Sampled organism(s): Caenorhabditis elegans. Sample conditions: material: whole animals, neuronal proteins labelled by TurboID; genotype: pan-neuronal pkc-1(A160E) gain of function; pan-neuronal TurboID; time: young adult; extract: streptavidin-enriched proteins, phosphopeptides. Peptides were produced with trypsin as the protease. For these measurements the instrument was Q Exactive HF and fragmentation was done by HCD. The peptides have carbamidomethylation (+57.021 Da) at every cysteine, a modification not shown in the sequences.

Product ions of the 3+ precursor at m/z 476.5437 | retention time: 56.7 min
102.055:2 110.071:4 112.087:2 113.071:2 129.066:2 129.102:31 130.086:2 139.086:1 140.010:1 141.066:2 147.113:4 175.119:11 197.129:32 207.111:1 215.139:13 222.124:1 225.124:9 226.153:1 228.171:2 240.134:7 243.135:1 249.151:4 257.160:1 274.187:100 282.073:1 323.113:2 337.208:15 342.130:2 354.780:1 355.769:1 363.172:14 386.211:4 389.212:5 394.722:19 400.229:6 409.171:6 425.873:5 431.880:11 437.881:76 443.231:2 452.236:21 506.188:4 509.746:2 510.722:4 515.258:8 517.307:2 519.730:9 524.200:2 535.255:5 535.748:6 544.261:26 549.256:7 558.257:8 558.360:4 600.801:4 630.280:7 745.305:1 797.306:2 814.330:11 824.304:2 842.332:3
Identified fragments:
ion	m/z
y1+ +R	175.12
y2+ +V	274.19
y3+ +D	389.21
y4+ +K	517.31
y5++ +R	337.21
y6++ +D	394.72
y7++ +D	452.24
y8++ +D	509.75
b2+ +EL	243.14
y2-NH3+	257.16
y6-NH3++	386.21
y7-H2O++	443.23
y9-H3PO4++	544.26
y10-H3PO4++	600.80
b2-H2O+	225.12
a1+	102.06
a2+	215.14
int(DRK)	400.23
int(DDRK)	515.26
immonium R-NH3	112.09
Potential peptides:
1. ELS(ph)DDDRKDVR | secure, 99%
Mods: phosphorylation on S3
Molecular formula: C53H91N18O26P
Theoretical neutral mass: 1426.6090 Da
Precursor mass error: +0.2 ppm
Matched intensity: 47%
Protein: RRM domain-containing protein (melo-1, Q9U202)
Taxon: Caenorhabditis elegans
Stretches of unproven order: E1-L2